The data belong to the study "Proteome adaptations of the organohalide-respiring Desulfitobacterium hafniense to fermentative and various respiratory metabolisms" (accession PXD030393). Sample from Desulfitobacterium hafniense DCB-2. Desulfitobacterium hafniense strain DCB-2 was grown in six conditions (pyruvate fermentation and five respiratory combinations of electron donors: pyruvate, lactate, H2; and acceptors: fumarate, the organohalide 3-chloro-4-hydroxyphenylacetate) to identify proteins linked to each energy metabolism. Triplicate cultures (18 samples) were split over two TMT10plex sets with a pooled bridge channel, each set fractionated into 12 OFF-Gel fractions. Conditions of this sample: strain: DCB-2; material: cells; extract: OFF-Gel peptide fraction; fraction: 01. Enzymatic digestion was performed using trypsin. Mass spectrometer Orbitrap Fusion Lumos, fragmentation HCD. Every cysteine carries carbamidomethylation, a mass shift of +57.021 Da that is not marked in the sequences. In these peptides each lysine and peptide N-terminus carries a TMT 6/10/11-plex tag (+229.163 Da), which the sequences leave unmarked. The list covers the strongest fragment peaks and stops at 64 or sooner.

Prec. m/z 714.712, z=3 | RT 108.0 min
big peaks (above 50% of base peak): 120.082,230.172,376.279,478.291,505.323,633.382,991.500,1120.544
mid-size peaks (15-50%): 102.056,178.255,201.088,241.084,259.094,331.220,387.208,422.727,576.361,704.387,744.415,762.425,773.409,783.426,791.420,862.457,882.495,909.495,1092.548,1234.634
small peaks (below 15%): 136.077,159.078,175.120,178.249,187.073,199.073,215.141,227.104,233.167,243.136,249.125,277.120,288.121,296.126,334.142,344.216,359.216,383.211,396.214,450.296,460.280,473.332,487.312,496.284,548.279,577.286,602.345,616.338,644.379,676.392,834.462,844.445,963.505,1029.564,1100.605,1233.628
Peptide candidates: {"TFPESAEELFEGAEK": "confident"}
Modifications: only the fixed ones
Molecular formula: C91[13C]8H150N18[15N]2O32
Monoisotopic mass: 2141.0934 Da
Explained intensity: 80%
Organism: Desulfitobacterium hafniense
Measured neutral mass: 2141.114 Da
What each peak is:
m/z 102.056: imm(E)
m/z 120.082: imm(F)
m/z 159.078: int SA
m/z 187.073: int EG
m/z 201.088: int AE
m/z 215.141: int EL-CO
m/z 227.104: int PE
m/z 230.172: tag ion
m/z 241.084: int EE-H2O
m/z 243.136: int EL
m/z 249.125: int FE-CO
m/z 259.094: int EE
m/z 277.120: int FE
m/z 288.121: int ESA
m/z 331.220: b1
m/z 334.142: int FEG
m/z 376.279: y1
m/z 450.296: a2
m/z 460.280: b2-H2O
m/z 478.291: b2
m/z 487.312: y2-H2O
m/z 505.323: y2
m/z 576.361: y3
m/z 633.382: y4
m/z 676.392: a4
m/z 704.387: b4
m/z 744.415: y5-H2O
m/z 762.425: y5
m/z 773.409: b5-H2O
m/z 791.420: b5
m/z 834.462: a6
m/z 844.445: b6-H2O
m/z 862.457: b6
m/z 909.495: y6
m/z 963.505: a7
m/z 991.500: b7
m/z 1092.548: a8
m/z 1120.544: b8
m/z 1233.628: b9
m/z 1234.634: b9 isotope